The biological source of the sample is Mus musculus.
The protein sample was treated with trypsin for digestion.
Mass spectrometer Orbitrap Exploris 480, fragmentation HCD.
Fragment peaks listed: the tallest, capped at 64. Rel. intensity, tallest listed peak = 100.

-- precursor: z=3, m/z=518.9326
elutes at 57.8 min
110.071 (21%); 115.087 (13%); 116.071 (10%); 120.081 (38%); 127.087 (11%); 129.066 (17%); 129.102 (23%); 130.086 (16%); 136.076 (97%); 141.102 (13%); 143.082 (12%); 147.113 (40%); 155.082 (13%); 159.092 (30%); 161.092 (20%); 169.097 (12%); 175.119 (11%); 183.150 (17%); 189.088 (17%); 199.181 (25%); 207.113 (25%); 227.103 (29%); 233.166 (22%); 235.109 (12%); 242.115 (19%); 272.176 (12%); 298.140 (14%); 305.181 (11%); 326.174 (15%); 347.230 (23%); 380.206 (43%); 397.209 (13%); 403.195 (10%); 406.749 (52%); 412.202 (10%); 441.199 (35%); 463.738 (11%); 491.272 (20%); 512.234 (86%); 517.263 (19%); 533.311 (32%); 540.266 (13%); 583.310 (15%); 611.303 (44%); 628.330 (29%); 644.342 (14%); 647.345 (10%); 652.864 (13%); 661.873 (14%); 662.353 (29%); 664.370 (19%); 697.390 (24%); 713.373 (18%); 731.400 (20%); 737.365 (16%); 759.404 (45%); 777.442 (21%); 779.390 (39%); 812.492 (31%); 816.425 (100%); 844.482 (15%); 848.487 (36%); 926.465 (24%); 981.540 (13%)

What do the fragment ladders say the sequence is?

Precursor (3+) at m/z 518.9326: neutral mass 1553.776 Da.

The y series goes from the C-terminus, and its starting value is water plus a proton (19.018):
y1 147.113: +128.095 = K
y3 347.230: +200.117 = perhaps L/I + S, or T + V (order unknown)
y4 533.311: +186.081 = W
y5 662.353: +129.042 = E
y6 759.404: +97.051 = P
y7 816.425: +57.021 = G
MH+ minus the last y ion: 738.36 = an unread stretch

b series | from N-terminus | start H+ (1.007):
b2 169.097: +168.090 = perhaps A + P (order unknown)
b3 298.140: +129.043 = E
b4 397.209: +99.069 = V
b5 512.234: +115.025 = D
b6 611.303: +99.069 = V

From b 611.303, y 816.425 and the neutral mass: 128.06 = Q

What the steps support is [gap 168.090]EVDVQGPEW[gap 200.117]K; they leave the rest open.

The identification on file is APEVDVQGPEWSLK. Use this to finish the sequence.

Gap 168.090 -> AP (168.090)
Gap 200.117 -> SL (200.116)
Its calculated mass is 1553.773 Da, and the precursor gives 1553.776.

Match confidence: confident
Peaks accounted for: {"y1-H2O": 129.102, "y1-NH3": 130.086, "a2": 141.102, "y1": 147.113, "imm(W)": 159.092, "b2": 169.097, "b3": 298.140, "int. PEV": 326.174, "y3": 347.230, "y6++": 380.206, "b4": 397.209, "int. PEVD": 441.199, "y8-H2O++": 463.738, "b5": 512.234, "y4": 533.311, "int. PEVDV": 540.266, "a6": 583.310, "b6": 611.303, "y5-H2O": 644.342, "y5": 662.353, "y6": 759.404, "y7": 816.425}